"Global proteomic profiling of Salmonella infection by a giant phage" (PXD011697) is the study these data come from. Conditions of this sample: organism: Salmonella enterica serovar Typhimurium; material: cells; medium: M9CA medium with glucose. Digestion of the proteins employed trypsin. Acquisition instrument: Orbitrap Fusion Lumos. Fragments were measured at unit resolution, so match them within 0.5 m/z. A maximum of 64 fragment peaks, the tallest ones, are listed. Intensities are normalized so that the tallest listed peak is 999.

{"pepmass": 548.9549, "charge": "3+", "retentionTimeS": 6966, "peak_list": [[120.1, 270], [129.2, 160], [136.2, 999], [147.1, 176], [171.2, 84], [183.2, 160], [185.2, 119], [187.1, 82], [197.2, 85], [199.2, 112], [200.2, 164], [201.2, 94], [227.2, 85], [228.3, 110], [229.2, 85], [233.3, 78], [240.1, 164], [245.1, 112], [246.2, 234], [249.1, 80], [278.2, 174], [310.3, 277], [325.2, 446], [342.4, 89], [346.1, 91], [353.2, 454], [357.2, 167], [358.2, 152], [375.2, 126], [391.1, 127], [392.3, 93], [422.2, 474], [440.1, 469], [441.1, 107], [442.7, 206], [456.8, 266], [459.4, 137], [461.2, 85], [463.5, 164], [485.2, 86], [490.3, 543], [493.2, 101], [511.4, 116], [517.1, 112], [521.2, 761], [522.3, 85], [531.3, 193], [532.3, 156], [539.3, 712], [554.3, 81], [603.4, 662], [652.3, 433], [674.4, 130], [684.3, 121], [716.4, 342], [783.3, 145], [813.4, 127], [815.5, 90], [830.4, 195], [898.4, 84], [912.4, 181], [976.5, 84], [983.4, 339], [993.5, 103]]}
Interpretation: (+26)-YYSVIYNLIDEVK
How sure: 90%
Modifications: an acetaldehyde adduct on the N-terminus
Monoisotopic mass: 1643.8447 Da
Error: -1.1 ppm
Explained intensity: 56%
Cleavages seen: 11 of 12
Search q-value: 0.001
Residues the ladder does not order: Y1-Y2
Labelled peaks: 136.2 [imm Y], 147.1 [y1+], 246.2 [y2+], 325.2 [a2+], 353.2 [b2+], 375.2 [y3+], 422.2 [b3-H2O+], 440.1 [b3+], 441.1 [b3+ isotope], 490.3 [y4+], 521.2 [b4-H2O+], 522.3 [b4-H2O+ isotope], 539.3 [b4+], 554.3 [y9++], 603.4 [y5+], 652.3 [b5+], 716.4 [y6+], 815.5 [b6+], 830.4 [y7+], 976.5 [y8-NH3+], 993.5 [y8+]